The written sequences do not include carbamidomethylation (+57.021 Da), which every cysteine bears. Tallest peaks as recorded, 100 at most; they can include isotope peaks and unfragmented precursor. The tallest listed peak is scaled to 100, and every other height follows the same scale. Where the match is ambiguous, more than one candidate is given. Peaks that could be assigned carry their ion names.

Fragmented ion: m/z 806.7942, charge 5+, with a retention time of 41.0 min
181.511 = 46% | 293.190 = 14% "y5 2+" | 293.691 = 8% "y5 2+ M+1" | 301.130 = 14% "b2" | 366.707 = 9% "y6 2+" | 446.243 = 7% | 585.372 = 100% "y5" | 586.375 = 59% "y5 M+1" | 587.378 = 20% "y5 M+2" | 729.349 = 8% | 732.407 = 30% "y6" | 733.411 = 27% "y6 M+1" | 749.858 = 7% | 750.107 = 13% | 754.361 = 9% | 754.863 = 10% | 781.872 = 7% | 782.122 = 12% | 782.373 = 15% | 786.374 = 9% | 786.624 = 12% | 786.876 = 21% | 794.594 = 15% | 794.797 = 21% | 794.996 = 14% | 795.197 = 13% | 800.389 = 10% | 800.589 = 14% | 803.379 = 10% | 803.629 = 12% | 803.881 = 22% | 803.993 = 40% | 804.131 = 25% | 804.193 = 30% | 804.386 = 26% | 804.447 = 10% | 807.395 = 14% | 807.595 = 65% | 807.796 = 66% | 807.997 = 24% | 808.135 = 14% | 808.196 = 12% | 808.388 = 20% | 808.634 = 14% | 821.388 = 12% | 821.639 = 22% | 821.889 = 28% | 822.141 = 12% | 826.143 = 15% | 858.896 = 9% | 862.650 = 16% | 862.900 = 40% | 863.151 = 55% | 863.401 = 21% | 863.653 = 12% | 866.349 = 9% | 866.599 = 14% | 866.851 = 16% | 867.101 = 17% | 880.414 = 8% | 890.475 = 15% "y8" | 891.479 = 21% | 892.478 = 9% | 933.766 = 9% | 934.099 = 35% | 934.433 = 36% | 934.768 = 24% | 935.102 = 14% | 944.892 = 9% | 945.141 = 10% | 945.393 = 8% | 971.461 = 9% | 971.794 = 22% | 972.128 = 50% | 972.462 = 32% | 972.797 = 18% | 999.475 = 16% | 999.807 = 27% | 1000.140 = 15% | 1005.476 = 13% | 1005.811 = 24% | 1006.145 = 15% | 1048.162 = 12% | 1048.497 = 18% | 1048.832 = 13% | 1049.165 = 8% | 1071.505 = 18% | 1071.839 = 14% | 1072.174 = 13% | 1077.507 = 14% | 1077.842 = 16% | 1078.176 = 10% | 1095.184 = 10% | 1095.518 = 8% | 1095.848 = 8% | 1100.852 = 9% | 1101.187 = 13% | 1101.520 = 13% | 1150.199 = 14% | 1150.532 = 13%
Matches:
1. HYDLTEDTQDFIGHALALHRDDAYLTQSAM[Oxidation]PTVLR 0.90
Chemical formula: C176H269N49O58S; Monoisotopic mass: 4028.9327 Da; Mass error: +0.5 ppm; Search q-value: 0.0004; From protein: Guanosine nucleotide diphosphate dissociation inhibitor (CHLRE_09g388467v5, A8J146); Neutral mass: 4028.935 Da

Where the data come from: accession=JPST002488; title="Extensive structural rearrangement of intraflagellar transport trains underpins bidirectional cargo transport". The analysed material came from Chlamydomonas reinhardtii. Experimental condition: strain: CC-4422 (dhc1b-3, mt+); genotype: dhc1b-3 temperature-sensitive dynein-2 heavy chain mutant; material: cilia; treatment: 34 °C for 10 hours, in situ DSSO cross-linking; medium: Tris-acetate-phosphate (TAP); extract: DSSO cross-linked peptides, size exclusion chromatography fraction; fraction: SEC A4. Peptides were produced with trypsin as the protease. Instrument | Orbitrap Eclipse.